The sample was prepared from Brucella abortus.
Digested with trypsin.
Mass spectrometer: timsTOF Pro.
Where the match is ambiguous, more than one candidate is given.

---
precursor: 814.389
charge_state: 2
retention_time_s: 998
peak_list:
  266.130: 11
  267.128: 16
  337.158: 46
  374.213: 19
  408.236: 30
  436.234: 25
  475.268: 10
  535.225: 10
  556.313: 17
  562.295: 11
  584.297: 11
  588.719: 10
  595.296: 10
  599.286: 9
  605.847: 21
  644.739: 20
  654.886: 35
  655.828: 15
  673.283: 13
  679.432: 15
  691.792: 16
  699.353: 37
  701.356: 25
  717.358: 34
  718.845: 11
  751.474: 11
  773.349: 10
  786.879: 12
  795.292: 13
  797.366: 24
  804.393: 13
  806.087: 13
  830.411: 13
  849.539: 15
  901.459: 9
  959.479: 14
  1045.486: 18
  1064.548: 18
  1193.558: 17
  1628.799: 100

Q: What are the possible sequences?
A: GHAAVFSGAMHSTGAAR
Estimated probability: 0.99

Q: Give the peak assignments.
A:
b4+ 337.158
y4+ 374.213
a5+ 408.236
b5+ 436.234
y5+ 475.268
y6+ 562.295
y7+ 699.353
y15++ 717.358
y11+ 1045.486

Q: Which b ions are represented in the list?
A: b4 and b5.

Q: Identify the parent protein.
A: Bifunctional NAD(P)H-hydrate repair enzyme (nnrE, Q57DC3), residues 239 to 255.

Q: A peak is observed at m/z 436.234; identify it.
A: It is b5+ at m/z 436.234: the first 5 residues (GHAAV), charge 1+.